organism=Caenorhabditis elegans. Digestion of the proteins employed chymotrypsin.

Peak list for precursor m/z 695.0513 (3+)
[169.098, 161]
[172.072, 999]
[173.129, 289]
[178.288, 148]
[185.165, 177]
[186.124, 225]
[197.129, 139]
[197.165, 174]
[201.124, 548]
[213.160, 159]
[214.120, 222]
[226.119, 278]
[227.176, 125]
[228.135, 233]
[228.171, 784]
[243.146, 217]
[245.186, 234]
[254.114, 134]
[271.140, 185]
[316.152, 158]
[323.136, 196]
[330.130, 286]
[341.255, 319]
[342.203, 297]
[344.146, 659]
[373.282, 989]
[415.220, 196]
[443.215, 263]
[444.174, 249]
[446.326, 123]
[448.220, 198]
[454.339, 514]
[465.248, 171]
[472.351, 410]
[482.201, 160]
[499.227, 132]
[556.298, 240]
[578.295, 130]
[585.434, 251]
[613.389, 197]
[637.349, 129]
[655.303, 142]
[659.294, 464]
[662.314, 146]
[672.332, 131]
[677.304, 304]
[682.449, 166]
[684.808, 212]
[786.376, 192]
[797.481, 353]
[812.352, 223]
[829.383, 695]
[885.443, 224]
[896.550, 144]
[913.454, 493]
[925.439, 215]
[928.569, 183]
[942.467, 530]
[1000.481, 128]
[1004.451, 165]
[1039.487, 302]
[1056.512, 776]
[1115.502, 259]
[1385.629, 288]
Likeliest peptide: GNVNNKSDLNVDDIIVKIL
Reliability: near certain
PTMs: none
Molecular formula: C90H155N25O31
Calculated mass: 2082.1321 Da
Error: -0.0 ppm
Share of listed intensity explained: 65%
Neutral mass: 2082.132 Da
Order taken from the database: G1-N2, K6-D8
What each peak is: 172.072 -> b2, 185.165 -> internal IV-CO, 186.124 -> internal NV-CO, 213.160 -> internal IV, 214.120 -> internal NV, 227.176 -> y2-H2O, 228.135 -> internal LN, 228.171 -> internal VK, 243.146 -> a3, 245.186 -> y2, 254.114 -> b3-NH3, 271.140 -> b3, 316.152 -> internal SDL, 330.130 -> internal VDD, 341.255 -> internal IVK, 342.203 -> internal DII, 344.146 -> internal DDI, 373.282 -> y3, 443.215 -> internal VDDI, 444.174 -> internal NVDD, 454.339 -> y4-H2O, 472.351 -> y4, 482.201 -> b5-NH3, 499.227 -> b5, 578.295 -> b11(2+), 585.434 -> y5, 684.808 -> b13-NH3(2+), 812.352 -> b8-NH3, 829.383 -> b8, 925.439 -> b9-NH3, 928.569 -> y8, 942.467 -> b9, 1039.487 -> b10-NH3, 1056.512 -> b10, 1385.629 -> b13